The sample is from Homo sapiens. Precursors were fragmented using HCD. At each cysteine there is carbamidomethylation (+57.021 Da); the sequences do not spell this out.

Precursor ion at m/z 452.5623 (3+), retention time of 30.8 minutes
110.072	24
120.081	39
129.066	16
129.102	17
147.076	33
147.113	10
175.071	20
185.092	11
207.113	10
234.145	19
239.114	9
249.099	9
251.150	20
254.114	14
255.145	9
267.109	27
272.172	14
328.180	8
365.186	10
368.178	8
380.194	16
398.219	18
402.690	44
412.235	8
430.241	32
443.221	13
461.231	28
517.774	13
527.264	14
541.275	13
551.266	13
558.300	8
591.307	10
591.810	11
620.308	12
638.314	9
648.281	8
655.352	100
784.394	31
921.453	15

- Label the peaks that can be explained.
  y2 at 272.172, y4 at 430.241, y5 at 558.300, y6 at 655.352, y6^2+ at 328.180, y7 at 784.394, y8 at 921.453, y8^2+ at 461.231, y9^2+ at 517.774, y10^2+ at 591.307, b2 at 175.071, y2-NH3 at 255.145, y4-H2O at 412.235, y4-NH3^2+ at 207.113, y5-NH3 at 541.275, a2 at 147.076, int HE-CO at 239.114, int HE-H2O at 249.099, int LH at 251.150, int HE at 267.109, int LHE at 380.194, int FLH at 398.219, int FLHE at 527.264, imm. H at 110.072, imm. F at 120.081, y10^2+ 13C at 591.810

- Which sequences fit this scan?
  {"SSFLHEPQGTPR": "almost certain, 99%"}